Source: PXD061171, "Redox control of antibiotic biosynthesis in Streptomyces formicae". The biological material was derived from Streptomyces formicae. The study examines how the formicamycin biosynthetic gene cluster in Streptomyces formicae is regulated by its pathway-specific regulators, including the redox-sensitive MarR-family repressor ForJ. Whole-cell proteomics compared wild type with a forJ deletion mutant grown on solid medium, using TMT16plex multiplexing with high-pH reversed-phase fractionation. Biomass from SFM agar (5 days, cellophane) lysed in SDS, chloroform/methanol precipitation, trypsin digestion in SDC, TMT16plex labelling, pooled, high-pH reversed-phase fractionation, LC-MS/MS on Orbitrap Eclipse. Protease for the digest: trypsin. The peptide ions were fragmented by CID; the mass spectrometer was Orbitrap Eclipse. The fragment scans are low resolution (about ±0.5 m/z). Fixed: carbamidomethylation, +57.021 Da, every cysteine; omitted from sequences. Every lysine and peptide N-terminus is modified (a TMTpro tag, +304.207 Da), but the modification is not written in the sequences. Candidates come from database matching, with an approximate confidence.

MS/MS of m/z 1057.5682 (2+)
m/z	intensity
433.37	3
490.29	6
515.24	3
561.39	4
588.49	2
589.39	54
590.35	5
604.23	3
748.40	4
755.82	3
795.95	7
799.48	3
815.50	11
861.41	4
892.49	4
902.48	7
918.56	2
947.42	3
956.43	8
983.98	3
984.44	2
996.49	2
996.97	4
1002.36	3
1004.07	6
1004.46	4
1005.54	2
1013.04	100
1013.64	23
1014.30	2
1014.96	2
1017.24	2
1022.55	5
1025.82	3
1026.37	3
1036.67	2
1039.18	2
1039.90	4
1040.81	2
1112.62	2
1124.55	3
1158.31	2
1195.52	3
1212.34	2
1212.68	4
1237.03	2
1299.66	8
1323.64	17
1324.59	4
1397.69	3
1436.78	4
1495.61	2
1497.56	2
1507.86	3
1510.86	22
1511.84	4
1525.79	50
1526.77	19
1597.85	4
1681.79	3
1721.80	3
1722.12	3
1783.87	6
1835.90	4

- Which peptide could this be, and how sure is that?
  GAGVPESPLGDLISDAQLA (very high, 99%)

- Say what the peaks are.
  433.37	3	b2
490.29	6	b3
515.24	3	?
561.39	4	a4
588.49	2	?
589.39	54	b4
590.35	5	b4 isotope
604.23	3	y6
748.40	4	?
755.82	3	?
795.95	7	?
799.48	3	?
815.50	11	b6
861.41	4	?
892.49	4	?
902.48	7	b7
918.56	2	?
947.42	3	?
956.43	8	?
983.98	3	?
984.44	2	y10-H2O
996.49	2	?
996.97	4	?
1002.36	3	?
1004.07	6	?
1004.46	4	?
1005.54	2	?
1013.04	100	?
1013.64	23	?
1014.30	2	?
1014.96	2	?
1017.24	2	?
1022.55	5	?
1025.82	3	?
1026.37	3	?
1036.67	2	?
1039.18	2	?
1039.90	4	?
1040.81	2	?
1112.62	2	b9
1124.55	3	?
1158.31	2	?
1195.52	3	?
1212.34	2	?
1212.68	4	y12
1237.03	2	?
1299.66	8	y13
1323.64	17	?
1324.59	4	?
1397.69	3	b12
1436.78	4	?
1495.61	2	?
1497.56	2	?
1507.86	3	y15-H2O
1510.86	22	b13
1511.84	4	b13 isotope
1525.79	50	y15
1526.77	19	y15 isotope
1597.85	4	b14
1681.79	3	y17
1721.80	3	?
1722.12	3	?
1783.87	6	b16
1835.90	4	?

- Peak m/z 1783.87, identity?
  m/z 1783.87 is labelled b16, which refers to the first 16 residues (GAGVPESPLGDLISDA), charge 1+.

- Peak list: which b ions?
  b2, b3, b4, b6, b7, b9, b12, b13, b14 and b16.

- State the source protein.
  5'-nucleotidase (KY5_3801c, A0A291QAT5), residues 417 to 435.

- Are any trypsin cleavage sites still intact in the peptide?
  None.